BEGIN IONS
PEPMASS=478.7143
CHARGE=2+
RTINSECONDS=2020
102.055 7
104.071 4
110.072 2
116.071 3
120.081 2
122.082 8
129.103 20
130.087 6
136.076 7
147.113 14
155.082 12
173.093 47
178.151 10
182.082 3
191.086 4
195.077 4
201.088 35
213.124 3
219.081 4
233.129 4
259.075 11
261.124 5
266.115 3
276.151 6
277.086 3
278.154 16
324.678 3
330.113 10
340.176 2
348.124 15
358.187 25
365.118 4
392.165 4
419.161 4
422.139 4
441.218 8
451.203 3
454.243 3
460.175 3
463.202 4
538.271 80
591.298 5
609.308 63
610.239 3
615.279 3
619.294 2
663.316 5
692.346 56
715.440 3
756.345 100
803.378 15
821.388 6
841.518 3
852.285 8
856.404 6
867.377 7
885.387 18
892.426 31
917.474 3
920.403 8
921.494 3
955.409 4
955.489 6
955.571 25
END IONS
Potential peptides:
#1 AEM(ox)APYMK 99%
Calculated monoisotopic mass: 955.4143 Da
Error: -0.3 ppm
Matched intensity: 70%
Cleavages seen: 7 of 7
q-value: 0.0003
From protein: Integrator complex subunit 1 (INTS1, Q8N201)
Organism: Homo sapiens
Precursor neutral mass: 955.414 Da
Residues the ladder does not order: none
Assigned peaks: {"imm(E)": 102.055, "y1-H2O": 129.103, "y1-NH3": 130.087, "imm(Y)": 136.076, "y1": 147.113, "a2": 173.093, "internal-M(ox)A-CO": 191.086, "b2": 201.088, "internal-M(ox)A": 219.081, "internal-EM(ox)-H2O": 259.075, "y2-NH3": 261.124, "internal-EM(ox)": 277.086, "y2": 278.154, "b3-H2O": 330.113, "b3": 348.124, "internal-PYM": 392.165, "b4": 419.161, "y3": 441.218, "internal-APYM": 463.202, "y4": 538.271, "y5": 609.308, "b6-CH4SO": 615.279, "y6-CH4SO": 692.346, "y6": 756.345, "y7-CH4SO": 821.388, "y7-H2O": 867.377, "y7": 885.387}

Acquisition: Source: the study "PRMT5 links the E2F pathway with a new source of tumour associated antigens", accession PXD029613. This sample is of Homo sapiens origin. Recorded for this sample: strain: HCT116; material: colon cancer cells. There was no protease digestion in this experiment. Data acquired on Orbitrap Fusion Lumos.